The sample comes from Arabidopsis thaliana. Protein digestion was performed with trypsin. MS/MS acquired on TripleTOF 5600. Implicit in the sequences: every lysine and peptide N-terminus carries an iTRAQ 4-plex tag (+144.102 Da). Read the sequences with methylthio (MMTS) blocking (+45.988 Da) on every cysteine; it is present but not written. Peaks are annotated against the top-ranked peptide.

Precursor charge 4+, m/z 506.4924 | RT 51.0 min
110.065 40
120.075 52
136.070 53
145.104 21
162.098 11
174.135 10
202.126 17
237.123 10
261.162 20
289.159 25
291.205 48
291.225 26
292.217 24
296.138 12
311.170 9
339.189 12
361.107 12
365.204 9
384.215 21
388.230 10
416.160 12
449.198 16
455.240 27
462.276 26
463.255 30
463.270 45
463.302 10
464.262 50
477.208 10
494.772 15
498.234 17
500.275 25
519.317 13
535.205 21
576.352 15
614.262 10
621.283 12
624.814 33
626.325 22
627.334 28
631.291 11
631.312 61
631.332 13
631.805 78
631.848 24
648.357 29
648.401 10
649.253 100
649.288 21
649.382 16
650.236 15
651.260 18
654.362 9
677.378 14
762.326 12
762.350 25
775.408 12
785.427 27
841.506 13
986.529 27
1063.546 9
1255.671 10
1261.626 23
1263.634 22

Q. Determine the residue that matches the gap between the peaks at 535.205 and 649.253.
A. The gap equals 114.048 and corresponds to asparagine (N), which has a residue mass of 114.043.

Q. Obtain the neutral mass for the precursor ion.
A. 2021.940 Da, the result of (m/z minus 1.00728) times 4.

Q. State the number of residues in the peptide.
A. Residues: 15.

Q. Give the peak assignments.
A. [(174.135, "a1"), (289.159, "b2"), (388.230, "y2-NH3"), (462.276, "y3"), (535.205, "b4"), (631.312, "y9++"), (631.332, "y4-NH3"), (648.357, "y4"), (649.253, "b5"), (762.350, "b6"), (785.427, "y5"), (1261.626, "y9")]

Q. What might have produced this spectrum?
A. GSPCNIPTDYHWGNK
Probability: 99%